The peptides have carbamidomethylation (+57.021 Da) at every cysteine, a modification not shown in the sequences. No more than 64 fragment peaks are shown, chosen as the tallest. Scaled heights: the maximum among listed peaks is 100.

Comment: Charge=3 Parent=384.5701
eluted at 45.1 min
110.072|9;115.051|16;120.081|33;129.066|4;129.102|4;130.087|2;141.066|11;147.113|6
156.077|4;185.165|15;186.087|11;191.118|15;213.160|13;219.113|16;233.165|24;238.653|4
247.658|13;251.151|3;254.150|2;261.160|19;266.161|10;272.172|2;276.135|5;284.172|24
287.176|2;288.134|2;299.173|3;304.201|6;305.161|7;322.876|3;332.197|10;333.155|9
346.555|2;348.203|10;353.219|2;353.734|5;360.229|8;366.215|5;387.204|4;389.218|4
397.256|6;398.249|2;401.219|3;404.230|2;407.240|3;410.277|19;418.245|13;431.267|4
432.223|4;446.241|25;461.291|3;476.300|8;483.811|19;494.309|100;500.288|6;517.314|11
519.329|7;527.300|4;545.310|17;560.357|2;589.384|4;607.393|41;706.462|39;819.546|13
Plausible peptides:
1. GGAFLVLPLHK | 99%
Modifications: none
Elemental formula: C56H90N14O12
Monoisotopic mass: 1150.6863 Da
Share of listed intensity explained: 90%
Cleavages seen: 9 of 10
Source protein: Coronin-1C (CORO1C, Q9ULV4)
Residues: 55-65
Species: Homo sapiens
Precursor neutral mass: 1150.688 Da
Order not shown by the fragments: none
Fragment matches:
110.072 → Imm-H
115.051 → b2+
120.081 → Imm-F
129.066 → internal-GA
129.102 → y1-H2O+
130.087 → y1-NH3+
147.113 → y1+
185.165 → internal-LV-CO
186.087 → b3+
191.118 → internal-AF-CO
213.160 → internal-LV
219.113 → internal-AF
233.165 → internal-FL-CO
247.658 → y4++
251.151 → internal-LH
261.160 → internal-FL
266.161 → y2-H2O+
276.135 → internal-GAF
284.172 → y2+
304.201 → y5++
305.161 → a4+
322.876 → y8+++
332.197 → internal-AFL
333.155 → b4+
346.555 → y9+++
348.203 → internal-PLH
353.734 → y6++
360.229 → internal-FLV
389.218 → internal-GAFL
397.256 → y3+
410.277 → y7++
418.245 → a5+
431.267 → internal-AFLV
446.241 → b5+
461.291 → internal-LPLH
476.300 → y4-H2O+
483.811 → y8++
494.309 → y4+
517.314 → a6+
519.329 → y9++
527.300 → b6-H2O+
545.310 → b6+
607.393 → y5+
706.462 → y6+
819.546 → y7+

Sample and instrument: Taxonomy: Homo sapiens. The spectra were recorded with HCD fragmentation.